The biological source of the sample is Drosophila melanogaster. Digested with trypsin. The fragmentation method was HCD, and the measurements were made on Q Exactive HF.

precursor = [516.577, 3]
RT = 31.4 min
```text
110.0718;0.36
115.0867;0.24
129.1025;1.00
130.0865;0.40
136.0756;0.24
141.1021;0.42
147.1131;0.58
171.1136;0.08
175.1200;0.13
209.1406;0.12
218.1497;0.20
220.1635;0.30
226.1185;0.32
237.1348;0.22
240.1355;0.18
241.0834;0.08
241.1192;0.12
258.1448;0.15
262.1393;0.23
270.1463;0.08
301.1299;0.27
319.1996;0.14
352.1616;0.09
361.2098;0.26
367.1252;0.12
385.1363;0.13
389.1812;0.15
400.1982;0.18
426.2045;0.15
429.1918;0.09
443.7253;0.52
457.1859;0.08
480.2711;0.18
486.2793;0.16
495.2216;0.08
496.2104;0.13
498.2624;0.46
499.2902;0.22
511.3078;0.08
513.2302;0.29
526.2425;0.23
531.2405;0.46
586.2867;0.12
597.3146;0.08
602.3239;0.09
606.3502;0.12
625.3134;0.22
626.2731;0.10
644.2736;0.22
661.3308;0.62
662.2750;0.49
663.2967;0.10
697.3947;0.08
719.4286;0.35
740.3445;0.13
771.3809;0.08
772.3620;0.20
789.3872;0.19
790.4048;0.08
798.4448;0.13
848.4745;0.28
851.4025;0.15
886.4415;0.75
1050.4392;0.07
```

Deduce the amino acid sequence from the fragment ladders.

The 3+ precursor ion, m/z 516.577, has neutral mass 1546.709 Da.

y series (read from the C-terminus; start 19.018, water plus a proton):
y1 147.1131: +128.0953 = K
y2 262.1393: +115.0262 = D
y3 361.2098: +99.0705 = V
y4 498.2624: +137.0526 = H
y5 661.3308: +163.0684 = Y
y6 789.3872: +128.0564 = Q
y7 886.4415: +97.0543 = P
Gap between the last y ion and the whole peptide (MH+): 661.27 = an unread stretch

b ladder, starting at 1.007 for a proton, read from the N-terminus:
b2 258.1448: +257.1375 = a gap that fits E + K, or R + T (order open)
b(n) 531.2405: +273.0957 = a gap that fits C(+57.02) + L/I, or S + W (order open)
b(n) 662.2750: +131.0345 = M

That gives [257.1375 Da][273.0957 Da]MPQYHVDK; these steps do not settle the rest.

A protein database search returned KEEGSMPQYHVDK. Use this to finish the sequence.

KE accounts for the 257.1375 gap (calc. 257.138).
EGS accounts for the 273.0957 gap (calc. 273.096).
Total: 1546.709 Da calculated, 1546.709 Da from the precursor.

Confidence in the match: 99%
Annotated peaks:
m/z 129.1025: y1-H2O+
m/z 886.4415: y7+
m/z 661.3308: y5+
m/z 147.1131: y1+
m/z 443.7253: y7++
m/z 662.2750: b6+
m/z 531.2405: b5+
m/z 498.2624: y4+
m/z 130.0865: y1-NH3+
m/z 110.0718: imm(H)
m/z 226.1185: internal PQ
m/z 513.2302: b5-H2O+
m/z 301.1299: internal YH
m/z 361.2098: y3+
m/z 136.0756: imm(Y)
m/z 262.1393: y2+
m/z 526.2425: internal PQYH
m/z 625.3134: internal PQYHV
m/z 237.1348: internal HV
m/z 644.2736: b6-H2O+
m/z 772.3620: y6-NH3+
m/z 789.3872: y6+
m/z 240.1355: b2-H2O+
m/z 400.1982: internal YHV
m/z 389.1812: internal PQY
m/z 426.2045: b4-H2O+
m/z 258.1448: b2+
m/z 209.1406: internal HV-CO
m/z 241.1192: b2-NH3+
m/z 352.1616: internal HVD
m/z 771.3809: y6-H2O+